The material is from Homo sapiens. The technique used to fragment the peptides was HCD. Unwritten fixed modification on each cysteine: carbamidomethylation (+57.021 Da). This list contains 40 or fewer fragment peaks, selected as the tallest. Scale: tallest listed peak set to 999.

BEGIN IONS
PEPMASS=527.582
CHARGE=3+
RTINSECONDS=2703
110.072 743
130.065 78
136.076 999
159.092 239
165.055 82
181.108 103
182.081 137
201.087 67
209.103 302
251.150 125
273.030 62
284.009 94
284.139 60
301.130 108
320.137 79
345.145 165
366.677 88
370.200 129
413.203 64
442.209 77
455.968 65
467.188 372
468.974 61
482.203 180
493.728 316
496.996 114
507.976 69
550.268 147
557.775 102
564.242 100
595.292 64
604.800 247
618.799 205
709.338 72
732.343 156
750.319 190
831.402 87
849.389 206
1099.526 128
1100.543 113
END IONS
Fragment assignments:
| m/z | ion |
|---|---|
| 110.072 | immonium H |
| 136.076 | immonium Y |
| 159.092 | immonium W |
| 181.108 | a2 |
| 182.081 | y1 |
| 201.087 | AE internal |
| 209.103 | b2 |
| 251.150 | HL internal |
| 284.139 | PW internal |
| 301.130 | HY internal |
| 320.137 | b3-H2O |
| 345.145 | y2 |
| 366.677 | y5++ |
| 467.188 | b4 |
| 482.203 | y3 |
| 493.728 | b8++ |
| 550.268 | b9++ |
| 557.775 | y8++ |
| 564.242 | b5 |
| 595.292 | y4 |
| 618.799 | b10++ |
| 732.343 | y5 |
| 750.319 | b6 |
| 849.389 | b7 |
| 1099.526 | b9 |
Peptide call: HAEEPWVHLHYY
Estimated probability: 99%
Elemental formula: C76H97N19O19
Calculated mass: 1579.7208 Da
Matched intensity: 79%
Protein match: DNA-directed RNA polymerase III subunit RPC5 (POLR3E, Q9NVU0)
Protein positions: 200-211
Observed mass: 1579.724 Da